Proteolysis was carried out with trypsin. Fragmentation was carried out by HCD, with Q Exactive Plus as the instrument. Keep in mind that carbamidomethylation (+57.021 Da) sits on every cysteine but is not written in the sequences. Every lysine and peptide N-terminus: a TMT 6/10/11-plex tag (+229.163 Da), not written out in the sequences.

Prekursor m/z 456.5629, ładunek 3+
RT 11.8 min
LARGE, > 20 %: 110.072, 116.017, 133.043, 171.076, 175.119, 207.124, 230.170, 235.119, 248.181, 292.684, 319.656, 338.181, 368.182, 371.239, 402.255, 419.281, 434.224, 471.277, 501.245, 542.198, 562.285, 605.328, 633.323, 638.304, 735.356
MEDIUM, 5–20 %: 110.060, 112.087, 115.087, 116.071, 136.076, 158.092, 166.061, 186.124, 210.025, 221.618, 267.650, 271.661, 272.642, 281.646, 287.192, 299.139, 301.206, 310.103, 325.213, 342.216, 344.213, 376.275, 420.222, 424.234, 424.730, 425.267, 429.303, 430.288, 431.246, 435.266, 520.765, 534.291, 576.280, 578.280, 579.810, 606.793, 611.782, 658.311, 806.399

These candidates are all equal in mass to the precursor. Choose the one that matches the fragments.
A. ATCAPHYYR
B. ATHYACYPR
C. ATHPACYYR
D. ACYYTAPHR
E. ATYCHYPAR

Candidate A, ATCAPHYYR. Matched b and y fragment ions: 13 for A, 3 for B, 6 for C, 2 for D and 3 for E.

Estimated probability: 0.99
Marked peaks: 110.07 imm. H, 112.09 imm. R-NH3, 133.04 imm. C(cam), 136.08 imm. Y, 158.09 y1-NH3+, 175.12 y1+, 207.12 int(PH-CO), 230.17 cleaved tag, 235.12 int(PH), 301.21 b1+, 319.66 y4++, 338.18 y2+, 368.18 y5++, 402.26 b2+, 434.22 b6++, 501.25 y3+, 534.29 a3+, 562.29 b3+, 605.33 a4+, 633.32 b4+, 638.30 y4+, 735.36 y5+, 806.40 y6+